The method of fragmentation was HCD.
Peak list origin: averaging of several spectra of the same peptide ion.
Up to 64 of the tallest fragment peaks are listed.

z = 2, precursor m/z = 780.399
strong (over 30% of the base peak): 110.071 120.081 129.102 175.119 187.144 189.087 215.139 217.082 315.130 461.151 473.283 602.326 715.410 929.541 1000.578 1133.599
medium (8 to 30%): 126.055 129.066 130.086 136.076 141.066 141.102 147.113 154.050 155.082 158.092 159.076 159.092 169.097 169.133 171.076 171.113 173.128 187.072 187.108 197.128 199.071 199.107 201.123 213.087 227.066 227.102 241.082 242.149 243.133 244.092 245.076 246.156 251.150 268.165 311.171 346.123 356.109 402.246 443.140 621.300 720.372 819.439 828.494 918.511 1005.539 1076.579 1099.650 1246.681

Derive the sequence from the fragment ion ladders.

Precursor (2+) at m/z 780.399: neutral mass 1558.783 Da.

The y series goes from the C-terminus, and its starting value is water plus a proton (19.018):
y1 175.119: +156.101 = R
y2 246.156: +71.037 = A
y ion 402.246: +156.090 = perhaps R, or G + V (order unknown)
y ion 473.283: +71.037 = A
y ion 602.326: +129.043 = E
y ion 715.410: +113.084 = L/I
y ion 828.494: +113.084 = L/I
y ion 929.541: +101.047 = T
y ion 1000.578: +71.037 = A
y ion 1099.650: +99.072 = V
Remainder from the last y ion to MH+: 460.14 = a stretch of undetermined residues

The b series is read from the N-terminus and starts from a proton (1.007):
b2 217.082: +216.075 = perhaps C + L/I, or D + T, or E + S (order unknown)
b3 346.123: +129.041 = E
b4 461.151: +115.028 = D

Combined: {216.075}EDVATLLEA{156.090}AR. These steps give only the mass of each gap. I and L are not distinguished.

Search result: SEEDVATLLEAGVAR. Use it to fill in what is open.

216.075 Da is SE, whose residues add up to 216.075.
156.090 Da is GV, whose residues add up to 156.090.
Calculated mass 1558.784 Da; observed 1558.783 Da.

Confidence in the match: very high, 99%
Matched peaks: 175.119 y1; 246.156 y2; 402.246 y4; 473.283 y5; 602.326 y6; 715.410 y7; 828.494 y8; 929.541 y9; 1000.578 y10; 1099.650 y11; 217.082 b2; 346.123 b3; 461.151 b4; 158.092 y1-NH3; 199.071 b2-H2O; 443.140 b4-H2O; 189.087 a2; 129.066 AG internal; 171.113 VA internal; 187.144 TL-CO internal; 197.128 TL-H2O internal; 215.139 TL internal; 227.066 ED-H2O internal; 243.133 LE internal; 245.076 ED internal